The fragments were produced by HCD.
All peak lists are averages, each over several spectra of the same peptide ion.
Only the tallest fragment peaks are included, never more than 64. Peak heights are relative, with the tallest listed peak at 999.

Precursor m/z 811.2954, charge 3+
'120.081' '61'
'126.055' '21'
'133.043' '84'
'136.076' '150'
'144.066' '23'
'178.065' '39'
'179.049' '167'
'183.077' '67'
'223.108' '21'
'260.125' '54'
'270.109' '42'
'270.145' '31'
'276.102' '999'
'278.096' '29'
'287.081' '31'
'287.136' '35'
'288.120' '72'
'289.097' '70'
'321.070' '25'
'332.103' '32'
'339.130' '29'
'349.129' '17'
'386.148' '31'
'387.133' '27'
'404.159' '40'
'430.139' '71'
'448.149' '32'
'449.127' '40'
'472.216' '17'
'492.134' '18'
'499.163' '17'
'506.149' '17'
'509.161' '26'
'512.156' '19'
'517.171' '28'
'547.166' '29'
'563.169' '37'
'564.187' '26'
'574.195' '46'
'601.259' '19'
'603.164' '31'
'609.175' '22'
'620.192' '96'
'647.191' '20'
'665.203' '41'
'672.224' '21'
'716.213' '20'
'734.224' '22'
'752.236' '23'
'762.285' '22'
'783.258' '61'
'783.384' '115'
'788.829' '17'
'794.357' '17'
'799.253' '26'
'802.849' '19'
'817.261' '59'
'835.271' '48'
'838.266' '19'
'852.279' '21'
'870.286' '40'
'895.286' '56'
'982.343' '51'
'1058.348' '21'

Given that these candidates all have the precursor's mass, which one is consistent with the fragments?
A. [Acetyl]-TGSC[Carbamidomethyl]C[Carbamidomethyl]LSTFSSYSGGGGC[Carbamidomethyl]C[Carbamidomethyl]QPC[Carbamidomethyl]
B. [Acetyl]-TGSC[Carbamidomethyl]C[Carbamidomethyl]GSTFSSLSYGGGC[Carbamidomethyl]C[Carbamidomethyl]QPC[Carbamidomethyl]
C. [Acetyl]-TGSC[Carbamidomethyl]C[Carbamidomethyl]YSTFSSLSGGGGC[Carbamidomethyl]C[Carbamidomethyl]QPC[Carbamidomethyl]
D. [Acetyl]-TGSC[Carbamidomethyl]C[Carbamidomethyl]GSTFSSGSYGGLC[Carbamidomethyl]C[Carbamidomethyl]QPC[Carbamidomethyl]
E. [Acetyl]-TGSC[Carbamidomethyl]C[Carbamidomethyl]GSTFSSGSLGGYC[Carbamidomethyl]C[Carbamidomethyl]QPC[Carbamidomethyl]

Option B. Totals of matched b and y ions: 9 for A, 12 for B, 9 for C, 9 for D and 9 for E.

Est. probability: 0.99
Fragment ions: 179.05 [y1], 276.10 [y2], 404.16 [y3], 564.19 [y4], 838.27 [y7], 895.29 [y8], 1058.35 [y9], 144.07 [b1], 288.12 [b3], 448.15 [b4], 665.20 [b6], 752.24 [b7], 386.15 [y3-H2O], 387.13 [y3-NH3], 547.17 [y4-NH3], 183.08 [b2-H2O], 270.11 [b3-H2O], 430.14 [b4-H2O], 647.19 [b6-H2O], 734.22 [b7-H2O], 835.27 [b8-H2O], 982.34 [b9-H2O], 260.13 [a3], 289.10 [int(C[Carbamidomethyl]Q)], 321.07 [int(C[Carbamidomethyl]C[Carbamidomethyl])], 332.10 [int(GGGC[Carbamidomethyl])], 449.13 [int(C[Carbamidomethyl]C[Carbamidomethyl]Q)], 506.15 [int(GC[Carbamidomethyl]C[Carbamidomethyl]Q)], 120.08 [F immonium], 133.04 [C(cam) immonium], 136.08 [Y immonium]